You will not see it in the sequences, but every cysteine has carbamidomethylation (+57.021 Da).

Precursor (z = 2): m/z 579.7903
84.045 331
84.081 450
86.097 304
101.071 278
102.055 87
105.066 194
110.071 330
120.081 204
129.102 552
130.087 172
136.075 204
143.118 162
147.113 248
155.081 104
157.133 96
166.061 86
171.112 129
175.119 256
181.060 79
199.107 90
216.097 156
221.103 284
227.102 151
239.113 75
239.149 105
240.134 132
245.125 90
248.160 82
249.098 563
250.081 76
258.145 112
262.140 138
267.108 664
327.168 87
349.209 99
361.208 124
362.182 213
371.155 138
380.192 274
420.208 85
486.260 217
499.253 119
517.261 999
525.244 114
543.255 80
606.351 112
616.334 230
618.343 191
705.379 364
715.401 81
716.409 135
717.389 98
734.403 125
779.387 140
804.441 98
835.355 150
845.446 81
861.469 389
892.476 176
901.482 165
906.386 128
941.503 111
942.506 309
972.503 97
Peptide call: EHLYVPGSEK
Certainty: 90%
Mods: none
Explained intensity: 53%
Bonds covered: 6 of 9
Species: Mytilus edulis
Precursor neutral mass: 1157.566 Da
Residues whose order the peaks leave open: E1-H2, G7-E9
Peaks accounted for:
84.045 331 E-18 immonium
84.081 450 K-17 immonium
86.097 304 L/I immonium
101.071 278 unknown
102.055 87 a1
105.066 194 unknown
110.071 330 H immonium
120.081 204 unknown
129.102 552 y1-18
130.087 172 y1-17
136.075 204 Y immonium
143.118 162 unknown
147.113 248 y1
155.081 104 internal PG
157.133 96 unknown
166.061 86 unknown
171.112 129 unknown
175.119 256 unknown
181.060 79 unknown
199.107 90 unknown
216.097 156 unknown
221.103 284 unknown
227.102 151 unknown
239.113 75 a2
239.149 105 unknown
240.134 132 unknown
245.125 90 unknown
248.160 82 unknown
249.098 563 b2-18
250.081 76 unknown
258.145 112 y2-18
262.140 138 unknown
267.108 664 b2
327.168 87 unknown
349.209 99 unknown
361.208 124 unknown
362.182 213 b3-18
371.155 138 internal PGSE
380.192 274 b3
420.208 85 y4
486.260 217 unknown
499.253 119 y5-18
517.261 999 y5
525.244 114 b4-18
543.255 80 b4
606.351 112 unknown
616.334 230 y6
618.343 191 unknown
705.379 364 unknown
715.401 81 unknown
716.409 135 unknown
717.389 98 unknown
734.403 125 unknown
779.387 140 y7
804.441 98 unknown
835.355 150 unknown
845.446 81 unknown
861.469 389 unknown
892.476 176 y8
901.482 165 unknown
906.386 128 unknown
941.503 111 unknown
942.506 309 unknown
972.503 97 unknown

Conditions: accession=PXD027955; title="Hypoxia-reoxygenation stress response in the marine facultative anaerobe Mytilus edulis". This sample is of Mytilus edulis origin. The sample: material: digestive gland mitochondria; extract: phosphoprotein enrichment; treatment: hypoxia-reoxygenation (10 min anoxia, 15 min reoxygenation). Digestion of the proteins employed trypsin. Tandem mass spectra were obtained on Q Exactive.